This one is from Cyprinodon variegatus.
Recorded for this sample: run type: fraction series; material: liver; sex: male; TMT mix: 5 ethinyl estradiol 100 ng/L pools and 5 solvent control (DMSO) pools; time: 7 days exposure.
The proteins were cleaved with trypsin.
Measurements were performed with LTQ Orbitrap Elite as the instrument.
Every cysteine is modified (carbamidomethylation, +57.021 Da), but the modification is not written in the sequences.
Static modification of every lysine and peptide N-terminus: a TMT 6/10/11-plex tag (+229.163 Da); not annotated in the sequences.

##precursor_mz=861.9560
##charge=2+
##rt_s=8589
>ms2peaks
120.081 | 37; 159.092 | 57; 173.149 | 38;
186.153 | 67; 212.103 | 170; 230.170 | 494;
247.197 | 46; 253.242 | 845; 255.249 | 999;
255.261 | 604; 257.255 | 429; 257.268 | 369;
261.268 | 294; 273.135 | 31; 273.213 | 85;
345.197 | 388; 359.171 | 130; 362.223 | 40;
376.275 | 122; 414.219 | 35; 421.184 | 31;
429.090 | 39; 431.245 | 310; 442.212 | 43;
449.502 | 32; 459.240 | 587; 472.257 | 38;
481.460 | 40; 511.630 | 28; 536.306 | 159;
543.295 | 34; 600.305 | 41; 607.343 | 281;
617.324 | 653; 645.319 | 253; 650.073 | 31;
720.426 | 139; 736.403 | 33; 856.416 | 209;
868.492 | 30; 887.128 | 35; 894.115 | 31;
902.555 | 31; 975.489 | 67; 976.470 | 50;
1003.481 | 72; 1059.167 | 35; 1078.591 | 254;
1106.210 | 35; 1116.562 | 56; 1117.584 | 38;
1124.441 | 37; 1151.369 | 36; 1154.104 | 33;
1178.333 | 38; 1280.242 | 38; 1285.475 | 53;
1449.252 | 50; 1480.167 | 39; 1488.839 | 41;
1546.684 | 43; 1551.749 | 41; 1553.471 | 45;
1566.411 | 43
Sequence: DNWPNFLACK
Match confidence: high
PTMs: only the fixed ones
Intensity explained: 46%
Bonds covered: 8 of 9
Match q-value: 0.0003
Protein match: NADH dehydrogenase [ubiquinone] 1 beta subcomplex subunit 7 (A0A3Q2DYE1)
Location: 72-81
Protein's organism: Cyprinodon variegatus
Precursor neutral mass: 1721.897 Da
Residues whose order the peaks leave open: P4-N5
Assigned peaks: 617.324 [a3]; 459.240 [b2]; 230.170 [intact tag]; 345.197 [b1]; 431.245 [a2]; 607.343 [y3]; 1078.591 [y7]; 645.319 [b3]; 856.416 [b5]; 536.306 [y2]; 720.426 [y4]; 359.171 [internal PNF]; 376.275 [y1]; 1003.481 [b6]; 975.489 [a6]; 159.092 [immonium W]; 1116.562 [b7]; 442.212 [b2-NH3]; 472.257 [internal PNFL]; 120.081 [immonium F]; 543.295 [internal PNFLA]